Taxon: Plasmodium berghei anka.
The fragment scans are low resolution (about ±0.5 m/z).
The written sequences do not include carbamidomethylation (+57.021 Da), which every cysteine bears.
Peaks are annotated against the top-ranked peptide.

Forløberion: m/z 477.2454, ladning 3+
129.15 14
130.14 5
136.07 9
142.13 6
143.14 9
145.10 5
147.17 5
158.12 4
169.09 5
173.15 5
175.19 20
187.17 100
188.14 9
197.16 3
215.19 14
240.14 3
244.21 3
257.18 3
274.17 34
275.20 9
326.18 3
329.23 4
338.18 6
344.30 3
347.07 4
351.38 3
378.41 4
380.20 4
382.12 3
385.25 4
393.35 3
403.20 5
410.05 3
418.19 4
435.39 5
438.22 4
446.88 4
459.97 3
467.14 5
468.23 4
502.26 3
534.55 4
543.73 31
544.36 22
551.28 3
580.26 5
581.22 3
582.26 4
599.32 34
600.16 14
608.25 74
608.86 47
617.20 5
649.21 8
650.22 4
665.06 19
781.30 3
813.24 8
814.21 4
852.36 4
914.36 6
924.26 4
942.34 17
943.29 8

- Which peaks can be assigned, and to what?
  187.17 a2, 608.25 y10²⁺, 274.17 y2, 599.32 y5, 543.73 y9²⁺, 175.19 y1, 665.06 y11²⁺, 215.19 b2, 600.16 y5 13C, 403.20 y3, 435.39 y7²⁺, 158.12 y1-NH3, 378.41 y6²⁺, 385.25 y3-H2O, 257.18 y2-NH3, 344.30 b3, 326.18 b3-H2O, 197.16 b2-H2O, 502.26 y4

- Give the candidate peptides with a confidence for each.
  {"TLEGCNRPVEVR": 0.99}